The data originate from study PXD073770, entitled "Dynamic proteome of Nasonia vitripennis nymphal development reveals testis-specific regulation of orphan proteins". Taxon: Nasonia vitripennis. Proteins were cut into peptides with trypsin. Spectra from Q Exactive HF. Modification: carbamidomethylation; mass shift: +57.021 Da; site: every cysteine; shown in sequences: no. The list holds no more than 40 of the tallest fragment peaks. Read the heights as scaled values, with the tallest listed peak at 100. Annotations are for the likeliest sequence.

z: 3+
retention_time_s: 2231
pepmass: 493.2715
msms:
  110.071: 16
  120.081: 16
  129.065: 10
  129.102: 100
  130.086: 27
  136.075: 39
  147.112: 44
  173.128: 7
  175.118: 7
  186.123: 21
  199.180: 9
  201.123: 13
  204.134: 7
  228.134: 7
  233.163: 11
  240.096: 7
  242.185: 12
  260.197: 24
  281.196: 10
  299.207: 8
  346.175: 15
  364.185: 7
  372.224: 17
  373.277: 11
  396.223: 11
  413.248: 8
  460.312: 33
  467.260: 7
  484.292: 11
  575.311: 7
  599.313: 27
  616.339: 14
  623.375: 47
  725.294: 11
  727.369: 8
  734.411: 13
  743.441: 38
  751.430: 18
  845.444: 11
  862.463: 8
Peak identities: 147.112 [y1]; 260.197 [y2]; 373.277 [y3]; 460.312 [y4]; 623.375 [y5]; 751.430 [y6]; 186.123 [b2]; 299.207 [b3]; 413.248 [b4]; 484.292 [b5]; 599.313 [b6]; 727.369 [b7]; 364.185 [b7^2]; 129.102 [y1-H2O]; 130.086 [y1-NH3]; 242.185 [y2-H2O]; 734.411 [y6-NH3]; 862.463 [y7-NH3]; 281.196 [b3-H2O]; 396.223 [b4-NH3]; 467.260 [b5-NH3]; 173.128 [int(SL-CO)]; 201.123 [int(SL)]; 228.134 [int(LN)]; 136.075 [immonium Y]
Top candidate: GKLNADQQYSLIK
Confidence: 99%
Mods: none
Molecular formula: C65H108N18O21
Monoisotopic mass: 1476.7936 Da
Precursor error: -0.7 ppm
Matched intensity: 73%
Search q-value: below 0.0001
Neutral mass: 1476.793 Da
Residues the ladder does not order: G1-K2